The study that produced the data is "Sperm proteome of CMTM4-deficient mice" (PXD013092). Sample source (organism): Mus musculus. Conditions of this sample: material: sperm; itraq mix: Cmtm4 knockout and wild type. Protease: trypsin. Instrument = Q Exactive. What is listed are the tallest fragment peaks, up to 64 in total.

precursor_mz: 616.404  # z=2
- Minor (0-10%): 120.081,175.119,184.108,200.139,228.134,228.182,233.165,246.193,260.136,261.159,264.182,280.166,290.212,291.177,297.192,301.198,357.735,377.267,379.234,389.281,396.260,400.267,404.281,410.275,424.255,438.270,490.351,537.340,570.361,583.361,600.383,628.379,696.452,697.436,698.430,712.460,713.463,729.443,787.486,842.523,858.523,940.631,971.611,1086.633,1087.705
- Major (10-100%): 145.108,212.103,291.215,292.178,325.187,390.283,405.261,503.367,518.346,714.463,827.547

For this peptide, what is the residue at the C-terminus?
It is lysine (K).

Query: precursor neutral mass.
1230.793 Da, the result of (m/z minus 1.00728) times 2.

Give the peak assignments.
m/z 291.215: y(1)
m/z 390.283: y(2)
m/z 503.367: y(3)
m/z 714.463: y(5)
m/z 357.735: y(5)++
m/z 827.547: y(6)
m/z 940.631: y(7)
m/z 292.178: b(1)
m/z 405.261: b(2)
m/z 518.346: b(3)
m/z 729.443: b(5)
m/z 842.523: b(6)
m/z 600.383: y(4)-NH3
m/z 697.436: y(5)-NH3
m/z 264.182: a(1)
m/z 377.267: a(2)
m/z 490.351: a(3)
m/z 184.108: int. PN-CO
m/z 200.139: int. NI-CO
m/z 212.103: int. PN
m/z 228.134: int. NI
m/z 325.187: int. IPN
m/z 424.255: int. PNIV
m/z 438.270: int. IIPN
m/z 120.081: F immonium
m/z 145.108: cleaved tag

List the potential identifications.
(+144.10)-FIIPNIVK(+144.10), firm, 99%